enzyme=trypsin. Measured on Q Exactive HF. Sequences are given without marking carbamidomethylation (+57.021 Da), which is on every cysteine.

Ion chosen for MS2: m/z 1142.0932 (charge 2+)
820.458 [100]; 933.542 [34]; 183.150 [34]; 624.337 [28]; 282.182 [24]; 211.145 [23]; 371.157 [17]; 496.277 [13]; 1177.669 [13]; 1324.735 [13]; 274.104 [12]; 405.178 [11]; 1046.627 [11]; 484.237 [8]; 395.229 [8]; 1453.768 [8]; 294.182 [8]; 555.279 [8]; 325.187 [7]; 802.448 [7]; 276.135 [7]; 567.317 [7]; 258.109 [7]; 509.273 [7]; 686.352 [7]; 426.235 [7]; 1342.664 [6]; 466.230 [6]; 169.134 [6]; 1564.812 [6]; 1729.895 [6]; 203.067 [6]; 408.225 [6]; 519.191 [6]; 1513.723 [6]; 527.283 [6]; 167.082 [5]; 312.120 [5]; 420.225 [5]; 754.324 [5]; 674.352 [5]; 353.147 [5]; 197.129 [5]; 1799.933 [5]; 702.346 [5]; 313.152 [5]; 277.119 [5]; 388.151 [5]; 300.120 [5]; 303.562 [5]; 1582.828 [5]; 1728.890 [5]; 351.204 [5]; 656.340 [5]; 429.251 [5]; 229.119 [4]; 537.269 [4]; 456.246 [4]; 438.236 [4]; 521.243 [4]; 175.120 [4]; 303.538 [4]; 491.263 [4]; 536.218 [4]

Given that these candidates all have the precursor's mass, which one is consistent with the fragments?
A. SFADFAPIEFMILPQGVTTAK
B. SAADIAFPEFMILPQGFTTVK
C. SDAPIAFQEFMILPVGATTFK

Answer: C, SDAPIAFQEFMILPVGATTFK.

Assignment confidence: 99%
Labelled peaks:
169.134  int PV-28
183.150  int PI-28
197.129  int PV
203.067  b2
211.145  int PI
258.109  int QE
274.104  b3
276.135  int FQ
277.119  int EF
282.182  int API
294.182  y2
325.187  int PVGA
353.147  b4-18
371.157  b4
395.229  y3
405.178  int FQE
426.235  int PVGAT
429.251  int PIAF
456.246  a5
466.230  b5-18
484.237  b5
496.277  y4
521.243  int EFMI
527.283  a6
536.218  int QEFM
537.269  b6-18
555.279  b6
567.317  y5
624.337  y6
674.352  a7
686.352  int PIAFQE
702.346  b7
802.448  y8-18
820.458  y8
933.542  y9
1046.627  y10
1177.669  y11
1324.735  y12
1453.768  y13
1564.812  y14-17
1728.890  y15
1729.895  y15+i
1799.933  y16